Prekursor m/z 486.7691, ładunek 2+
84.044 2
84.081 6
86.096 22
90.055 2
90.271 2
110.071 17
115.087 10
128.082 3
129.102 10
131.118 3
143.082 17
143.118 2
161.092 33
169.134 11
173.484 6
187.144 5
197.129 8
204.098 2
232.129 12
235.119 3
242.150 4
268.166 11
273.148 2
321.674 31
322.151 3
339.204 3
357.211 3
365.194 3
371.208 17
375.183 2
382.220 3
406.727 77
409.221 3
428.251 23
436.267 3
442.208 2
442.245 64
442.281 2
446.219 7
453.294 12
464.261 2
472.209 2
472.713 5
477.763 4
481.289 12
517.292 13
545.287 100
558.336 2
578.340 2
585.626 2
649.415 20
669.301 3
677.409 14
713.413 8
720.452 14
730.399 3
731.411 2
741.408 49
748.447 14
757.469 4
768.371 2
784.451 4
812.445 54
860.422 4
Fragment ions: 90.055 = y1; 143.082 = y2-H2O; 161.092 = y2; 169.134 = internal VP-CO; 197.129 = internal VP; 232.129 = y3; 242.150 = internal AAV; 268.166 = internal AVP; 273.148 = b5^2; 321.674 = b6^2; 339.204 = internal AAVP; 371.208 = b7^2; 375.183 = b3; 382.220 = b4-CH4SO; 406.727 = b8^2; 428.251 = y5; 442.245 = b9^2; 446.219 = b4; 477.763 = precursor-H2O^2; 481.289 = b5-CH4SO; 517.292 = a5; 545.287 = b5; 578.340 = b6-CH4SO; 677.409 = b7-CH4SO; 713.413 = a7; 741.408 = b7; 748.447 = b8-CH4SO; 784.451 = a8; 812.445 = b8
Candidate: RM[+15.9949]AAVPVAAA [very high, 99%]
PTMs: oxidation on M2
Formula: C41H73N13O12S
Explained intensity: 76%
Bonds covered: 7 of 9
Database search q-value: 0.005
Organism: Homo sapiens
Precursor neutral mass: 971.524 Da

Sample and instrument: Derived from Homo sapiens. Keep in mind that nobody digested this sample with a protease before measuring it. Acquisition: HCD on Orbitrap Fusion.